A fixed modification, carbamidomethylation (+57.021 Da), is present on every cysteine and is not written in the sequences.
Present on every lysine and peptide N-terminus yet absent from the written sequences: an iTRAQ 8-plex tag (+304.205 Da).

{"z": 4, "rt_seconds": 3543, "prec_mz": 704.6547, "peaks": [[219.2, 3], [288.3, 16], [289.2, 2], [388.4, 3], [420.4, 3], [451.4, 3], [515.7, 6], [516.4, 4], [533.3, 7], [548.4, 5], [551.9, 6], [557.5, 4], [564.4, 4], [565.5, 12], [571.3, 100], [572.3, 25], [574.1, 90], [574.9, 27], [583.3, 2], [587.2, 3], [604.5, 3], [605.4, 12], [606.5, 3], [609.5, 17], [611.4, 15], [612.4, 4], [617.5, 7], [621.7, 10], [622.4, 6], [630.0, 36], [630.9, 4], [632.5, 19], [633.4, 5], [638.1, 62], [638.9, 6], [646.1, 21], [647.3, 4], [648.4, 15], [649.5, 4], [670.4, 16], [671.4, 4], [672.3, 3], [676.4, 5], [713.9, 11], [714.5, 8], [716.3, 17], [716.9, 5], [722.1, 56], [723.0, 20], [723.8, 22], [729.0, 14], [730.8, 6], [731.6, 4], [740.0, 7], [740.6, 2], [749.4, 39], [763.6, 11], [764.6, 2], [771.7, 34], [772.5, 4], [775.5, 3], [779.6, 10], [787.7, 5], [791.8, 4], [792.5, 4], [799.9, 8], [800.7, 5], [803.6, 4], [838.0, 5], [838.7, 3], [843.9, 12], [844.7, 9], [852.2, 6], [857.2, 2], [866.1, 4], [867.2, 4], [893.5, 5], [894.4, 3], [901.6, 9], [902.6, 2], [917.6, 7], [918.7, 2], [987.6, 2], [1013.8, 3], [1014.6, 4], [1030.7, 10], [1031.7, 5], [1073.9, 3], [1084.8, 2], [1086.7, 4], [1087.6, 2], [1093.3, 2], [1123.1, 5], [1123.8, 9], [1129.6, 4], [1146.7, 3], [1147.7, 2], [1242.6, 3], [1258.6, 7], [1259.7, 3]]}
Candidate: DIVP(ox)GDIVEIAVGDKVPADIR
How sure: 0.65
Annotated peaks:
y2 288.3
b1 420.4
b2 533.3
b8^2+ 565.5
y5 571.3
y5 13C 572.3
a3 604.5
y8^2+ 609.5
b9^2+ 630.0
b3 632.5
b3 13C 633.4
y9^2+ 638.1
y6 670.4
y6 13C 671.4
b11^2+ 722.1
y18^3+ 729.0
b12^2+ 771.7
y12^2+ 779.6
b13^2+ or y20^3+ 799.9
y13^2+ 843.9
b6 917.6
b6 13C 918.7
b7 1030.7
b7 13C 1031.7
b8 1129.6
b9 1258.6
b9 13C 1259.7

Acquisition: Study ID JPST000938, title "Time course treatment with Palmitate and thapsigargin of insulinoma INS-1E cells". Organism: Rattus rattus. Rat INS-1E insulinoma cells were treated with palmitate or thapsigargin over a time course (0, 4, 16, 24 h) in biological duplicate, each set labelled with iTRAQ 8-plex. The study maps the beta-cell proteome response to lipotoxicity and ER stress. Recorded for this sample: material: INS-1E insulinoma cells; strain: INS-1E. Enzymatic digestion was performed using trypsin. Which instrument and fragmentation? LTQ Orbitrap Velos and CID. MS2 resolution: low (0.5 m/z tolerance).